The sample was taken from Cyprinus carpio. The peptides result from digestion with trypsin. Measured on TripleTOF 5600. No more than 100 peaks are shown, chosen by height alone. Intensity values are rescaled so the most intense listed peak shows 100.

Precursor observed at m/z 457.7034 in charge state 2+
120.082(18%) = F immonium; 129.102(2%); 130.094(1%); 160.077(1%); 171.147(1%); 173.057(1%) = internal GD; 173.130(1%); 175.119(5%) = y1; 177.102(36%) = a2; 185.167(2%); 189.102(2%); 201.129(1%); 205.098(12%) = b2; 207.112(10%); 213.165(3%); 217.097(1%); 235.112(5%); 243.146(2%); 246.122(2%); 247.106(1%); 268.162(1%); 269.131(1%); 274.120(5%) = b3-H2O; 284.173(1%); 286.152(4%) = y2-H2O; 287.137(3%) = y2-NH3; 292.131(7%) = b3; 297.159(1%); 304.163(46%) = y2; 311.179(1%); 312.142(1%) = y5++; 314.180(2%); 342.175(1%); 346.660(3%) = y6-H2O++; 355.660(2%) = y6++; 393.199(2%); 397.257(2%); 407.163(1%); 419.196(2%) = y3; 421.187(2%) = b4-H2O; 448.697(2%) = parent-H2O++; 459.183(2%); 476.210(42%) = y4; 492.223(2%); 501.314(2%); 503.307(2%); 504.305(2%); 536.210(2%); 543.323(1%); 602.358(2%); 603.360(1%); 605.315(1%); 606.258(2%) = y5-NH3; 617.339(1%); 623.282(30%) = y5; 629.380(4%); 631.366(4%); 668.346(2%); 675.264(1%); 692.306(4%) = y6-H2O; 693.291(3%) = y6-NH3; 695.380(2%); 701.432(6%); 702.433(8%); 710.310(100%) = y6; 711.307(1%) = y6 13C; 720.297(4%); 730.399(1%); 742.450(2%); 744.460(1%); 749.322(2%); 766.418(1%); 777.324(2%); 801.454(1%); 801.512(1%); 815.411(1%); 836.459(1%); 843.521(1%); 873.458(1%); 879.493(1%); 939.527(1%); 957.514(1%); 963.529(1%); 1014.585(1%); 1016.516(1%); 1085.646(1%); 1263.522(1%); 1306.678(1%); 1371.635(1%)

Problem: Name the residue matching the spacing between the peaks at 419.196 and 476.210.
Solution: That is a gap of 57.014, so it matches glycine (G) (residue mass 57.021).

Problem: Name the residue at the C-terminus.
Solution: Arginine (R).

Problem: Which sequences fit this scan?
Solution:
1) GFSFGDER 99%